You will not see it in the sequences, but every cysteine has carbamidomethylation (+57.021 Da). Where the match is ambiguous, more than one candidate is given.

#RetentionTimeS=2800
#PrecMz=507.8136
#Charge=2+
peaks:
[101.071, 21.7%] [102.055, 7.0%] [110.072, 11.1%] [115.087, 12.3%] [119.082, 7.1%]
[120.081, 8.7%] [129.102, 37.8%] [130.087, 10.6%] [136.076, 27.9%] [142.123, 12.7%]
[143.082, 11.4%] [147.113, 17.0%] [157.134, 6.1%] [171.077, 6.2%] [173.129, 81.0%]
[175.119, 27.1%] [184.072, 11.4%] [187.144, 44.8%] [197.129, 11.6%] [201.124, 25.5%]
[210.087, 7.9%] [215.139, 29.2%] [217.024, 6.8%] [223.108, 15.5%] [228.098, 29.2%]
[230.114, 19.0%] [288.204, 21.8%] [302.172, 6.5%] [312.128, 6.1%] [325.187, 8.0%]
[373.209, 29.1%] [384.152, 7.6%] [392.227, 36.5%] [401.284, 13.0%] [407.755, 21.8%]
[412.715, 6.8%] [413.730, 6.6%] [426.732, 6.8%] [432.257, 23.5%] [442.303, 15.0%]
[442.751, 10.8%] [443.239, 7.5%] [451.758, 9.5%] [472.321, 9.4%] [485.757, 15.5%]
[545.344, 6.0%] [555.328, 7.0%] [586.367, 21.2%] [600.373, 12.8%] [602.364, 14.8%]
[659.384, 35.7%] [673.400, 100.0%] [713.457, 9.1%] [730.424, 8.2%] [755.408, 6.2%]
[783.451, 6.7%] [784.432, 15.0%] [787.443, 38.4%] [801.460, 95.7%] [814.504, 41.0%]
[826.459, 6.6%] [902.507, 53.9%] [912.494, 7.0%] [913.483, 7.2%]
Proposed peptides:
1) TVTIKVPEK, probability 99%
Modifications: none
Chemical formula: C46H83N11O14
Calculated mass: 1013.6121 Da
Precursor mass error: +0.5 ppm
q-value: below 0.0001
Protein match: Aldehyde dehydrogenase X, mitochondrial (Aldh1b1, Q9CZS1)
Location: 509-517
Species: Mus musculus
Measured neutral mass: 1013.613 Da
Order not shown by the fragments: T1-V2, K5-V6, P7-E8
Matched peaks: 147.113 -> y1; 373.209 -> y3; 600.373 -> y5; 713.457 -> y6; 814.504 -> y7; 407.755 -> y7²⁺; 201.124 -> b2; 302.172 -> b3; 129.102 -> y1-H2O; 130.087 -> y1-NH3; 173.129 -> a2; 442.303 -> internal VTIK; 102.055 -> immonium E
Likely also present: ITQSNAILR (2+), giving 175.119 -> y1; 215.139 -> b2; 288.204 -> y2; 586.367 -> y5; 673.400 -> y6; 801.460 -> y7; 902.507 -> y8

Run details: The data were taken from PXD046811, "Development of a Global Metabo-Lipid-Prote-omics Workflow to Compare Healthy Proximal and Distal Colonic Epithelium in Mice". This one is from Mus musculus. Sample details: genotype: wild type; health: healthy. Protein digestion was performed with trypsin. These are HCD spectra acquired on Q Exactive HF-X.